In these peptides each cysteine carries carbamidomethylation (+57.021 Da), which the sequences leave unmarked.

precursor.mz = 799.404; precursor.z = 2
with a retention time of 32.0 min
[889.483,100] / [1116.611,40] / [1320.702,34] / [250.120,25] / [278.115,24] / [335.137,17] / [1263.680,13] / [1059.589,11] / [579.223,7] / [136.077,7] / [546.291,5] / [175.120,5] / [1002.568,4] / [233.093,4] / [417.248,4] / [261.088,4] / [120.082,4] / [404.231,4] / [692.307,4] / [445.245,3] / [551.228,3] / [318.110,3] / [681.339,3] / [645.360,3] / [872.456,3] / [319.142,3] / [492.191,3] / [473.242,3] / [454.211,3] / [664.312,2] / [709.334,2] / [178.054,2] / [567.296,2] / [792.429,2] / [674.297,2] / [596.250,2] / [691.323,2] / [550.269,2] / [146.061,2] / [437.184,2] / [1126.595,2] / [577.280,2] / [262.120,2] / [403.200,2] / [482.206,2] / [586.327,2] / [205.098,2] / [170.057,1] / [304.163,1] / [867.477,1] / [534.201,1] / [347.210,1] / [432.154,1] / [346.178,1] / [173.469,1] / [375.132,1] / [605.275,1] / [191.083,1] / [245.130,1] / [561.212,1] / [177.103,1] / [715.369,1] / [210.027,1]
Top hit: NYGFGGIPFVEIER
ID confidence: confident, 99%
Also possible: none
Mods: none
Elemental formula: C75H108N18O21
Explained intensity: 88%
Bond coverage: 12 of 13
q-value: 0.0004
Organism: Kuenenia stuttgartiensis
Order not fixed by the main ion series: N1-Y2
Assigned peaks: 120.082 = F immonium, 136.077 = Y immonium, 175.120 = y1, 177.103 = internal GF-28, 205.098 = internal GF, 245.130 = internal PF, 250.120 = a2, 261.088 = b2-17, 262.120 = internal GFG, 278.115 = b2, 304.163 = y2, 318.110 = b3-17, 319.142 = internal GFGG, 335.137 = b3, 417.248 = y3, 445.245 = y7^2, 454.211 = a4, 473.242 = internal PFVE, 482.206 = b4, 546.291 = y4, 579.223 = b6-17, 586.327 = internal PFVEI, 596.250 = b6, 645.360 = y5, 681.339 = a7, 691.323 = b7-18, 692.307 = b7-17, 709.334 = b7, 715.369 = internal PFVEIE, 792.429 = y6, 872.456 = y7-17, 889.483 = y7, 1002.568 = y8, 1059.589 = y9, 1116.611 = y10, 1263.680 = y11, 1320.702 = y12

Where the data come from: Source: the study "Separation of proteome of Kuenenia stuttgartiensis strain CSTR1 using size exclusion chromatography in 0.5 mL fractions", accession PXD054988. Species sampled: Candidatus Kuenenia stuttgartensis. The enzyme used for digestion was trypsin. Data were collected with HCD fragmentation on Orbitrap Fusion.